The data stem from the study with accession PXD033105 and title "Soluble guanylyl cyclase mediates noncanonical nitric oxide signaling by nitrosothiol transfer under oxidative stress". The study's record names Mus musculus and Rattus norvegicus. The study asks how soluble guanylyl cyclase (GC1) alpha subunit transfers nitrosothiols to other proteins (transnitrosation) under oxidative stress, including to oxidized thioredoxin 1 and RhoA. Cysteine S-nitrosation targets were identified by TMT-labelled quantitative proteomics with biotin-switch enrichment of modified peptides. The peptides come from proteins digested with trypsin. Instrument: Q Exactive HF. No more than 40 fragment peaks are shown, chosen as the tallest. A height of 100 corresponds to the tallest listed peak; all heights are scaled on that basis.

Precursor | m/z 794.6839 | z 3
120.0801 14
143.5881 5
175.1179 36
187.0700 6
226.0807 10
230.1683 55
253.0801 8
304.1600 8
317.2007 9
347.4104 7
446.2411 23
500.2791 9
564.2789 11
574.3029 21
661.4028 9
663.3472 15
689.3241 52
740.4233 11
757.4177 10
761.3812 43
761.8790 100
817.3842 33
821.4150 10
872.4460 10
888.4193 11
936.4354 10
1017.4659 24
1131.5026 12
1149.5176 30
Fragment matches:
175.1179 y1
304.1600 y2
564.2789 y4
663.3472 y5
821.4150 y7
936.4354 y8
317.2007 b1
446.2411 b2
574.3029 b3
689.3241 b4
817.3842 b5
888.4193 b6
1017.4659 b7
1131.5026 b8
500.2791 y4-CH4SO
757.4177 y7-CH4SO
872.4460 y8-CH4SO
187.0700 internal EG
230.1683 intact tag
Assignment: (+229.16)-SEQDQAENEGEDSAVLM(+15.99)ER 99%
Explained intensity: 61% | Bonds covered: 14 of 18 | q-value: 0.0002 | Precursor neutral mass: 2381.030 Da | Residues the ladder does not order: E9-E11, S13-A14, L16-M17